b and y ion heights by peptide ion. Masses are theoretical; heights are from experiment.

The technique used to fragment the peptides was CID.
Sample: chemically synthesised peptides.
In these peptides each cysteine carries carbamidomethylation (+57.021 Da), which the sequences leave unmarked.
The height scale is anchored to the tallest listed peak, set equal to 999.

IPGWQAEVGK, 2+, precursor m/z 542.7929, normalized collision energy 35
	[204.13, 20] <y2>
	[211.14, 10] <b2>
	[303.20, 30] <y3>
	[454.24, 20] <b4>
	[486.25, 999] <y9^2>
	[503.28, 30] <y5>
	[631.34, 50] <y6>
	[782.38, 30] <b7>
	[817.42, 20] <y7>
	[874.44, 130] <y8>
	[881.45, 20] <b8>
	[971.49, 60] <y9>

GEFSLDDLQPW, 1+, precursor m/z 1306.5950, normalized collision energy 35
	[534.26, 30] <b5>
	[543.29, 20] <y4>
	[649.28, 30] <b6>
	[764.31, 40] <b7>
	[877.39, 230] <b8>
	[1005.45, 999] <b9>
	[1102.51, 20] <b10>

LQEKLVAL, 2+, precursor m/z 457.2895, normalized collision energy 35
	[132.10, 60] <y1>
	[203.14, 330] <y2>
	[242.15, 410] <b2>
	[302.21, 30] <y3>
	[356.22, 20] <b6^2>
	[371.19, 80] <b3>
	[391.74, 430] <b7^2>
	[400.75, 150] <y7^2>
	[415.29, 20] <y4>
	[499.29, 30] <b4>
	[543.39, 100] <y5>
	[612.37, 70] <b5>
	[672.43, 999] <y6>
	[711.44, 629] <b6>
	[782.48, 559] <b7>
	[800.49, 50] <y7>

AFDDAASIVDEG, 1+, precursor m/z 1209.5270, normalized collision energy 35
	[449.17, 40] <b4>
	[520.20, 60] <b5>
	[532.26, 10] <y5>
	[591.24, 120] <b6>
	[619.29, 100] <y6>
	[678.27, 120] <b7>
	[690.33, 110] <y7>
	[761.37, 30] <y8>
	[791.36, 420] <b8>
	[876.39, 20] <y9>
	[890.43, 509] <b9>
	[991.42, 20] <y10>
	[1005.45, 400] <b10>
	[1134.49, 999] <b11>
	[1138.49, 10] <y11>

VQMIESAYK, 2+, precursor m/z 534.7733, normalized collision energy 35
	[228.13, 290] <b2>
	[310.18, 20] <y2>
	[359.17, 90] <b3>
	[468.25, 40] <y4>
	[472.26, 40] <b4>
	[485.24, 100] <y8^2>
	[597.29, 100] <y5>
	[601.30, 20] <b5>
	[710.37, 200] <y6>
	[841.41, 999] <y7>
	[922.43, 20] <b8>
	[969.47, 10] <y8>

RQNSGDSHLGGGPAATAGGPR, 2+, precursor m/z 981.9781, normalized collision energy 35
	[386.21, 10] <y4>
	[526.75, 20] <b10^2>
	[543.26, 30] <b5>
	[629.34, 20] <y7>
	[658.29, 809] <b6>
	[667.81, 20] <b14^2>
	[700.37, 10] <y8>
	[745.32, 40] <b7>
	[753.86, 10] <b16^2>
	[797.43, 30] <y9>
	[817.89, 10] <b18^2>
	[839.90, 10] <y19^2>
	[846.40, 40] <b19^2>
	[854.45, 30] <y10>
	[882.38, 40] <b8>
	[894.92, 20] <b20^2>
	[903.93, 30] <y20^2>
	[911.47, 30] <y11>
	[968.49, 70] <y12>
	[995.47, 10] <b9>
	[1052.49, 40] <b10>
	[1081.57, 60] <y13>
	[1109.51, 20] <b11>
	[1166.53, 20] <b12>
	[1218.63, 50] <y14>
	[1263.58, 20] <b13>
	[1305.67, 999] <y15>
	[1334.62, 20] <b14>
	[1405.66, 10] <b15>
	[1477.71, 10] <y17>
	[1564.75, 10] <y18>
	[1577.74, 10] <b17>
	[1678.79, 10] <y19>
	[1691.78, 20] <b19>
	[1788.84, 10] <b20>
	[1806.85, 20] <y20>

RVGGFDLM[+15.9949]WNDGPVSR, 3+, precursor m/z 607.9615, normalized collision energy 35
	[175.12, 10] <y1>
	[229.64, 50] <y4^2>
	[256.18, 20] <b2>
	[262.15, 360] <y2>
	[361.22, 20] <y3>
	[372.69, 130] <y7^2>
	[446.72, 509] <b8^2>
	[458.27, 340] <y4>
	[465.73, 340] <y8^2>
	[515.29, 569] <y5>
	[517.29, 100] <b5>
	[539.76, 689] <b9^2>
	[595.78, 80] <y10^2>
	[596.78, 999] <b10^2>
	[630.32, 539] <y6>
	[632.32, 220] <b6>
	[653.30, 30] <y11^2>
	[654.30, 799] <b11^2>
	[682.81, 290] <b12^2>
	[726.83, 90] <y12^2>
	[731.33, 50] <b13^2>
	[744.36, 430] <y7>
	[745.40, 559] <b7>
	[780.87, 799] <b14^2>
	[783.85, 10] <y14^2>
	[824.38, 160] <b15^2>
	[892.43, 579] <b8>
	[930.44, 420] <y8>
	[1077.48, 30] <y9>
	[1078.51, 70] <b9>
	[1364.61, 10] <b12>

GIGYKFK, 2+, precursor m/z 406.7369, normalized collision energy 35
	[147.11, 10] <y1>
	[171.11, 130] <b2>
	[228.13, 20] <b3>
	[294.18, 30] <y2>
	[321.68, 210] <y5^2>
	[378.23, 40] <y6^2>
	[391.20, 10] <b4>
	[422.28, 30] <y3>
	[585.34, 60] <y4>
	[642.36, 999] <y5>
	[666.36, 40] <b6>

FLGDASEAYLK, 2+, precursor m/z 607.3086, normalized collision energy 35
	[260.20, 10] <y2>
	[261.16, 150] <b2>
	[318.18, 20] <b3>
	[423.26, 20] <y3>
	[433.21, 50] <b4>
	[494.30, 30] <y4>
	[504.25, 50] <b5>
	[533.77, 40] <y10^2>
	[623.34, 30] <y5>
	[710.37, 140] <y6>
	[781.41, 130] <y7>
	[791.36, 10] <b8>
	[896.44, 50] <y8>
	[953.46, 999] <y9>
	[954.42, 300] <b9>
	[1066.54, 30] <y10>
	[1067.50, 30] <b10>